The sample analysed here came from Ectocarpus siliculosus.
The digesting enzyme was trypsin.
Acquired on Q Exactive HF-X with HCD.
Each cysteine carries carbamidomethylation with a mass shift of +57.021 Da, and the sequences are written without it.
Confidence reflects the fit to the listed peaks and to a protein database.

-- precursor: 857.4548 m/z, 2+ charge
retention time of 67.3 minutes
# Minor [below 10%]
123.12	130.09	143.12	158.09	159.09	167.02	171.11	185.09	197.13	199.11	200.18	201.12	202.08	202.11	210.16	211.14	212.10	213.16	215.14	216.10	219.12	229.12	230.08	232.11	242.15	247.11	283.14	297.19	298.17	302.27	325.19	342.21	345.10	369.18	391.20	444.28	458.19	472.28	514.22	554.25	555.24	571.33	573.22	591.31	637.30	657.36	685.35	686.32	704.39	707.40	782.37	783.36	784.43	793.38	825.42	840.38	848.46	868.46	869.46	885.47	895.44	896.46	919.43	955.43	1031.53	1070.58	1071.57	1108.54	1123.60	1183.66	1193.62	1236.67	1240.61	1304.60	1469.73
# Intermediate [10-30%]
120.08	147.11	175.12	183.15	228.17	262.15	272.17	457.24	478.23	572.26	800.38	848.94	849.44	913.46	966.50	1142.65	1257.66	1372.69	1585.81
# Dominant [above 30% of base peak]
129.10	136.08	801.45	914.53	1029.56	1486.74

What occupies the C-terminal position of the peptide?
Arginine, written R.

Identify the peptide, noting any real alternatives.
KVNDDLDIPLLSESR
Reliability: near certain, 99%

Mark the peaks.
158.09,y(1)-NH3+
175.12,y(1)+
200.18,a(2)+
201.12,int LS
202.08,int ND-CO
210.16,b(2)-H2O+
211.14,b(2)-NH3+
228.17,b(2)+
229.12,int DL
230.08,int ND
262.15,y(2)+
325.19,b(3)-NH3+
342.21,b(3)+
345.10,int NDD
391.20,y(3)+
457.24,b(4)+
458.19,int NDDL
478.23,y(4)+
554.25,b(5)-H2O+
555.24,b(5)-NH3+
572.26,b(5)+
591.31,y(5)+
685.35,b(6)+
704.39,y(6)+
782.37,b(7)-H2O+
783.36,b(7)-NH3+
784.43,y(7)-NH3+
800.38,b(7)+
801.45,y(7)+
848.46,prec-H2O++
848.94,prec-NH3++
885.47,a(8)+
895.44,b(8)-H2O+
913.46,b(8)+
914.53,y(8)+
1029.56,y(9)+
1123.60,b(10)+
1142.65,y(10)+
1236.67,b(11)+
1257.66,y(11)+
1372.69,y(12)+
1469.73,y(13)-NH3+
1486.74,y(13)+
1585.81,y(14)+

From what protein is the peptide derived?
Uncharacterized protein (Esi_0083_0067, D7G7I4), residues 13 to 27.

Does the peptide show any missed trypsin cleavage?
After K1; 1 in total.